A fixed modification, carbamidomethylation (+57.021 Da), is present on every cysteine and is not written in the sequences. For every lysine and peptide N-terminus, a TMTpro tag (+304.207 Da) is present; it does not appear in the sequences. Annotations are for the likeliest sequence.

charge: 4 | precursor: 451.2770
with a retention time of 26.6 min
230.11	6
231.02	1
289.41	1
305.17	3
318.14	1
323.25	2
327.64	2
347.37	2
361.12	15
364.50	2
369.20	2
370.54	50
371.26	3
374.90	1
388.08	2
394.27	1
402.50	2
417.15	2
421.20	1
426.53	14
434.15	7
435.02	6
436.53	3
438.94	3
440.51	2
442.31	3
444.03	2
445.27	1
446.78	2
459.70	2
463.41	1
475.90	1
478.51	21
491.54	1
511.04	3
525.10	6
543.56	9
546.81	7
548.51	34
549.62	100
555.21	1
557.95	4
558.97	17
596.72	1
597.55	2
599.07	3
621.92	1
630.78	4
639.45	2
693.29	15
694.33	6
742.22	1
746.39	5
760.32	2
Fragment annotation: {"369.20": "y3 +PPR", "525.10": "y5 +VG", "693.29": "y7 +PA", "426.53": "b6(3+)", "478.51": "b8(3+) +VG", "543.56": "b10(3+) +PP", "694.33": "y7 M+1"}
ID: RKSEPAVGPPR - strong, 95%
Modifications: only the fixed ones | Chemical formula: C67[13C]14H138N20[15N]4O21 | Monoisotopic mass: 1801.0819 Da | Error: -1.7 ppm | Share of listed intensity explained: 19% | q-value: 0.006 | Protein's organism: Homo sapiens

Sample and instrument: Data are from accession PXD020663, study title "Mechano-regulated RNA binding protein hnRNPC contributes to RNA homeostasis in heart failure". Sampled organism(s): Homo sapiens. Protein digestion was performed with trypsin. Setup: Orbitrap Fusion Lumos, CID. Fragment masses are of low resolution, good to about 0.5 m/z.